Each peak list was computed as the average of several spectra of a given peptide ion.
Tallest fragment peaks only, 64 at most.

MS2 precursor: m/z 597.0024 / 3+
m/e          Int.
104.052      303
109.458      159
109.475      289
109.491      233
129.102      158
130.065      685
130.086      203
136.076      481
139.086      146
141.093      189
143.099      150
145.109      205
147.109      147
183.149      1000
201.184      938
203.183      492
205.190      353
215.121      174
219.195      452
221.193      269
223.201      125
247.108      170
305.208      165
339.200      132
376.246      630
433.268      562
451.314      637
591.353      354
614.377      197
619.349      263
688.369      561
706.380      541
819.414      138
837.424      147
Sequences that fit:
- (+304.21)-AGWSMPIQYK(+304.21) (prob. 0.99)
Modified residues: an iTRAQ 8-plex tag on the N-terminus and an iTRAQ 8-plex tag on K10 | Molecular formula: C69[13C]14H129N19[15N]2O20S | Theoretical neutral mass: 1787.9854 Da | Share of listed intensity explained: 44% | Backbone bonds with an ion: 7 of 9
Annotated peaks: imm M 104.052; imm Y 136.076; tag ion 305.208; int. PIQ 339.200; b1 376.246; b2 433.268; y1 451.314; a3 591.353; y2 614.377; b3 619.349; b4-H2O 688.369; b4 706.380; b5-H2O 819.414; b5 837.424

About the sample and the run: This sample is of Arabidopsis thaliana origin. Fragmentation technique: HCD.